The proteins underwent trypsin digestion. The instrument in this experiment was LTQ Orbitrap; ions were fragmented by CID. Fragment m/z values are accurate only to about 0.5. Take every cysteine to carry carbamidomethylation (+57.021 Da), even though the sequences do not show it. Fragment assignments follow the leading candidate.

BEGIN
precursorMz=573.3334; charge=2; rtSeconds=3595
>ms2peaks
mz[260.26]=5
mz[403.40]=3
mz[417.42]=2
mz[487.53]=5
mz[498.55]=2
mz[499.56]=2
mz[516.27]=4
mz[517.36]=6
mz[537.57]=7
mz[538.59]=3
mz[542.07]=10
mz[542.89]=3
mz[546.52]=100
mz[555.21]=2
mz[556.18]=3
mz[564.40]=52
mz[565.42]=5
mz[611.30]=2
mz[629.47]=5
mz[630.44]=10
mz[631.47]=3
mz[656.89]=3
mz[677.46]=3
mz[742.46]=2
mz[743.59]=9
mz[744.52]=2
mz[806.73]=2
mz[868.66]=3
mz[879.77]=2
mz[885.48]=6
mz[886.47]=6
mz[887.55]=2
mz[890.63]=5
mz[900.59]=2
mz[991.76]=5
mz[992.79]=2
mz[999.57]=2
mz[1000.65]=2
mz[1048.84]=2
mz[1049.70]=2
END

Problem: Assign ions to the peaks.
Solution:
m/z 260.26: y(2)
m/z 403.40: b(4)
m/z 516.27: b(5)
m/z 517.36: y(4)
m/z 564.40: p-H2O++
m/z 629.47: b(6)
m/z 630.44: y(5)
m/z 631.47: y(5) isotope
m/z 743.59: y(6)
m/z 744.52: y(6) isotope
m/z 868.66: b(8)-H2O
m/z 890.63: y(7)
m/z 991.76: y(8)
m/z 992.79: y(8) isotope
m/z 999.57: b(9)

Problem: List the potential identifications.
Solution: PGTFLIQEIK, strong, 90%

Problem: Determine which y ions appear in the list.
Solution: y2, y4, y5, y6, y7 and y8.

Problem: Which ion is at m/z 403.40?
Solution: Ion b(4) is the peak at m/z 403.40: the first 4 residues (PGTF), charge 1+.

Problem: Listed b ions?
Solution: b4, b5, b6 and b9.